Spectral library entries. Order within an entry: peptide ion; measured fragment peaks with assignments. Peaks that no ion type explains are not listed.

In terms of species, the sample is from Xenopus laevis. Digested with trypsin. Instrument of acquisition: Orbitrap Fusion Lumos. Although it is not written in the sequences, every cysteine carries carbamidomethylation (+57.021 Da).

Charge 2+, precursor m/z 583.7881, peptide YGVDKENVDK
129.10 521 y1-18
130.09 261 y1-17
136.07 999 immonium Y
147.11 685 y1
157.10 122 internal GV
193.10 130 a2
221.09 837 b2
244.13 133 y2-18
262.14 433 y2
320.16 151 b3
435.19 228 b4
473.74 381 y8^2
475.25 161 y4
502.26 916 y9^2
574.79 148 p-18^2
575.27 183 p-17^2
586.28 167 y5-18
604.29 215 y5
732.39 293 y6
847.41 749 y7
905.44 214 b8
946.48 190 y8
1003.50 459 y9
1020.46 235 b9
Estimated probability: 0.99

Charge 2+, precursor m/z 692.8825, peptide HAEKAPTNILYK
110.07 411 immonium H
129.10 240 y1-18
136.08 66 immonium Y
147.11 238 y1
181.11 261 a2
209.10 999 b2
310.18 405 y2
320.13 293 b3-18
338.15 188 b3
423.26 116 y3
466.25 124 b4
537.29 77 b5
848.49 115 y7
919.52 88 y8
1047.62 74 y9
1176.66 119 y10
1247.69 119 y11
Estimated probability: 0.99

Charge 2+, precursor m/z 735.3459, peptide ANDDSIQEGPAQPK
147.11 134 y1
169.06 131 b2-17
186.09 347 b2
230.08 132 internal ND
244.17 999 y2
297.15 172 internal PAQ
354.18 177 internal GPAQ
355.20 126 y3-17
432.14 121 internal NDDS
485.17 120 b5-18
540.31 167 y5
597.34 610 y6
726.37 536 y7
836.43 148 y8-18
837.41 358 y8-17
854.44 740 y8
967.52 171 y9
1054.56 242 y10
1284.59 158 y12
Estimated probability: 0.99